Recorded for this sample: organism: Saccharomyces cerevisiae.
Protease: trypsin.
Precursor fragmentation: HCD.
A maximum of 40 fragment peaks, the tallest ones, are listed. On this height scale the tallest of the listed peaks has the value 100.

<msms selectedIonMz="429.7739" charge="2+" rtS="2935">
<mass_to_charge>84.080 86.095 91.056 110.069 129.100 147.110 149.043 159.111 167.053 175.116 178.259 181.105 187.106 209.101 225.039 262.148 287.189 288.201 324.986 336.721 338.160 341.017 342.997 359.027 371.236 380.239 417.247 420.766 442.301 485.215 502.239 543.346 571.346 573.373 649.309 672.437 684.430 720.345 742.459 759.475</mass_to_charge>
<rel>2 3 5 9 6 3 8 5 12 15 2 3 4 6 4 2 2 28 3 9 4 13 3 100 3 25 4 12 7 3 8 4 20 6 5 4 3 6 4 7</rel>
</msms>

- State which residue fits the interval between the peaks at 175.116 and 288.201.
  A gap of 113.085 fits leucine or isoleucine (L/I), residue mass 113.084.

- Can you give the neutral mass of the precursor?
  (m/z − 1.00728) × 2 = 857.533 Da.

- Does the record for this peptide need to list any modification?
  No, none.

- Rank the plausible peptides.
  VSVLTALR
ID confidence: 0.90

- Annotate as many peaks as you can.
  y2 = 288.201, y7++ = 380.239, b6 = 571.346, y1 = 175.116, parent-H2O++ = 420.766, y6++ = 336.721, y7 = 759.475, y5 = 573.373, a2 = 159.111, a6 = 543.346, b2 = 187.106, y7-NH3 = 742.459, y6 = 672.437, b7 = 684.430, imm. L/I = 86.095, y7-H2O++ = 371.236, y5++ = 287.189

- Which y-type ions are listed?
  y1, y2, y5, y6 and y7.

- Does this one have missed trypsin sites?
  Missed cleavages: none.

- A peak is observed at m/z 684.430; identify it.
  m/z 684.430: b7, the first 7 residues (VSVLTAL), charge 1+.

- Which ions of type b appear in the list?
  b2, b6 and b7.